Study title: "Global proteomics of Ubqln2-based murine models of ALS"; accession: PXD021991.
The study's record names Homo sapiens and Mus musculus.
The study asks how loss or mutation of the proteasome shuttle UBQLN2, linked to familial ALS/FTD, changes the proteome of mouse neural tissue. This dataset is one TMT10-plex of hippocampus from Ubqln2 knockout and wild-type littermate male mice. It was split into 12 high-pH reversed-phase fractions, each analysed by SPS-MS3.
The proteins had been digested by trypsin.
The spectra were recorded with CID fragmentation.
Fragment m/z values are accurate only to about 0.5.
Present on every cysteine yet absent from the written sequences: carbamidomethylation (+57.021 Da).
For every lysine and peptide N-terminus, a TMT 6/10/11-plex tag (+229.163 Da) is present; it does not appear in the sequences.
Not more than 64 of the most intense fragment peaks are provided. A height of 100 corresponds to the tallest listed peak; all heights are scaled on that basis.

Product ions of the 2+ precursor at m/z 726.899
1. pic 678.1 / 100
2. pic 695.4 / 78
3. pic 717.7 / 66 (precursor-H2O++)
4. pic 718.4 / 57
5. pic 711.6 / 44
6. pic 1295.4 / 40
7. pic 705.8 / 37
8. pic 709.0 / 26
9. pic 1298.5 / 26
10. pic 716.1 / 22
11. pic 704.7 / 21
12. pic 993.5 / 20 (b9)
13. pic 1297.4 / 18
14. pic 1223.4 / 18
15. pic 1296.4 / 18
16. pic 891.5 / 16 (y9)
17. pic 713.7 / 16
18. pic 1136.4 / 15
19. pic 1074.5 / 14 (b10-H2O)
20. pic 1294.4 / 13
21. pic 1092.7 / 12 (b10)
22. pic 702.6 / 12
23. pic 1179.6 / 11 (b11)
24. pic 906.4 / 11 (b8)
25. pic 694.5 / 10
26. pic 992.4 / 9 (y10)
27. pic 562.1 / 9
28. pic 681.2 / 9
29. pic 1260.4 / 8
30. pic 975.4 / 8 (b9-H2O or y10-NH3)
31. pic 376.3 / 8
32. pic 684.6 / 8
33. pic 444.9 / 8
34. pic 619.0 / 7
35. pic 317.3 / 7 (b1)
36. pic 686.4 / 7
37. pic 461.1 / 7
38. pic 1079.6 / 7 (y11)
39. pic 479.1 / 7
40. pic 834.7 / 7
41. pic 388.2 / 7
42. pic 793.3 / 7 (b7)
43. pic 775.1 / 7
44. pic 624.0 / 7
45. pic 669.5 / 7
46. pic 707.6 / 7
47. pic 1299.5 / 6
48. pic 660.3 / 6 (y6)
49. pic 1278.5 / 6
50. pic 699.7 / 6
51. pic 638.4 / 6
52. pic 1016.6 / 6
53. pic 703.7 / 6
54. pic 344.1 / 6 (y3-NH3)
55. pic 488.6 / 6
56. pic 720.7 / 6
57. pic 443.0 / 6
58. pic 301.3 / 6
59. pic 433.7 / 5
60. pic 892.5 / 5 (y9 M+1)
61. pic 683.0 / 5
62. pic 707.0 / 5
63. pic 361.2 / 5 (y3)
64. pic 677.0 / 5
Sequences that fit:
1) SGSTGSSLSVSVR | 0.99
Theoretical neutral mass: 1451.7783 Da
Share of listed intensity explained: 22%
Bond coverage: 9 of 12
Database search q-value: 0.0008
Neutral mass: 1451.783 Da